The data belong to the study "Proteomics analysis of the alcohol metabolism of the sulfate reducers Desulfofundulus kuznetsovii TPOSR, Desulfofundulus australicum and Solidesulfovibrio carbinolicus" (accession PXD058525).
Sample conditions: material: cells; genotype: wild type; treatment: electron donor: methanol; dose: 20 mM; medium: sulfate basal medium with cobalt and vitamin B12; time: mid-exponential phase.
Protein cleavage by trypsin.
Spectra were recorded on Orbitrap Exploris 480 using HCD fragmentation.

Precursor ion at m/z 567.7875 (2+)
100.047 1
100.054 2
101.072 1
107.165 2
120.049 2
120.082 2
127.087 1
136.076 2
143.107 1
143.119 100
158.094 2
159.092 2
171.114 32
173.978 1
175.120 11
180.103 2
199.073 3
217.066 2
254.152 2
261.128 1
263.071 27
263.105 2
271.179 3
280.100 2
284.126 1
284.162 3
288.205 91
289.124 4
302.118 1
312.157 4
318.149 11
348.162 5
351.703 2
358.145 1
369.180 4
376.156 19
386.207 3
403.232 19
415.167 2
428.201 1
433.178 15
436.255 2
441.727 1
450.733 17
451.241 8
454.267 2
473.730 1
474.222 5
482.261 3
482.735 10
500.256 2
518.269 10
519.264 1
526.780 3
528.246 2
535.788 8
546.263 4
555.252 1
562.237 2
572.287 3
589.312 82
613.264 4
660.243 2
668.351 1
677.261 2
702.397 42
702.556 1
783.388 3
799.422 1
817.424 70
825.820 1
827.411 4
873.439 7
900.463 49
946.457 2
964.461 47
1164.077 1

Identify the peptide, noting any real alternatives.
GIM[Oxidation]DIWDLR
Reliability: high

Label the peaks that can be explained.
143.119 → a2
158.094 → y1-NH3
159.092 → immonium W
171.114 → b2
175.120 → y1
254.152 → b3-CH4SO
261.128 → int(IM[Oxidation])
263.071 → int(M[Oxidation]D)
271.179 → y2-NH3
288.205 → y2
302.118 → int(WD)
318.149 → b3
351.703 → y5^2
369.180 → b4-CH4SO
376.156 → int(IM[Oxidation]D)
386.207 → y3-NH3
403.232 → y3
415.167 → b4-H2O
433.178 → b4
450.733 → y7-CH4SO^2
473.730 → y7-H2O^2
474.222 → y7-NH3^2
482.261 → b5-CH4SO
482.735 → y7^2
518.269 → a5
535.788 → prec-CH4SO^2
546.263 → b5
562.237 → int(M[Oxidation]DIW)
572.287 → y4-NH3
589.312 → y4
702.397 → y5
799.422 → y6-H2O
817.424 → y6
900.463 → y7-CH4SO
946.457 → y7-H2O
964.461 → y7

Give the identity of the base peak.
What appears at m/z 143.119 is a2, namely the first 2 residues (GI), charge 1+, minus CO.

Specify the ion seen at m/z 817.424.
The signal at m/z 817.424 is annotated y6: the last 6 residues (DIWDLR), charge 1+.

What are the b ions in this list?
b2, b3, b4 and b5.

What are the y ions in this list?
y1, y2, y3, y4, y5, y6 and y7.